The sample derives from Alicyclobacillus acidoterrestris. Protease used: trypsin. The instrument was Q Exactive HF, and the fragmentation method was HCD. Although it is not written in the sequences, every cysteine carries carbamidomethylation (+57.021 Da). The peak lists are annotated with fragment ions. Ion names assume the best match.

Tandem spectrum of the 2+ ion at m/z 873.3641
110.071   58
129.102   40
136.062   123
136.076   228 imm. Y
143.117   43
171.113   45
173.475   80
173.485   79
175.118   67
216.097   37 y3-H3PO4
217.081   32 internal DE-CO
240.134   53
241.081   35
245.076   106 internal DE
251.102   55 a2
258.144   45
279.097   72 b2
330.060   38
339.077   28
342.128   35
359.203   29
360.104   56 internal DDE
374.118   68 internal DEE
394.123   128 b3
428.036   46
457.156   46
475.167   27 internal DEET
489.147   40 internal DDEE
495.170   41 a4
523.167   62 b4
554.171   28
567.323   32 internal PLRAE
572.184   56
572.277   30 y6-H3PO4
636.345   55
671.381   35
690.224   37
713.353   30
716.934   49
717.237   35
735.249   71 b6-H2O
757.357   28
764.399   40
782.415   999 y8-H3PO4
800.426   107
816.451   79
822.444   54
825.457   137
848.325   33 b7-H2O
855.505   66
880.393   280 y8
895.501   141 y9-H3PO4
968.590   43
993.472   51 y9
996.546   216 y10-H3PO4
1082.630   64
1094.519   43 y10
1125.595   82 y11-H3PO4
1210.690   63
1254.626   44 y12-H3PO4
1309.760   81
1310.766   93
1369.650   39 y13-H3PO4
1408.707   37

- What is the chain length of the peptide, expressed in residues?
  Residue count: 15.

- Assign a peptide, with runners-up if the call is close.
  YDDEETIPLRAES(ph)AG (0.99)

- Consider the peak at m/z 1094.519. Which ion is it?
  Peak at m/z 1094.519, assigned y10: the last 10 residues (TIPLRAESAG), charge 1+.

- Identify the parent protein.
  UDP-N-acetylglucosamine 1-carboxyvinyltransferase (murA, T0D764), residues 420 to 434.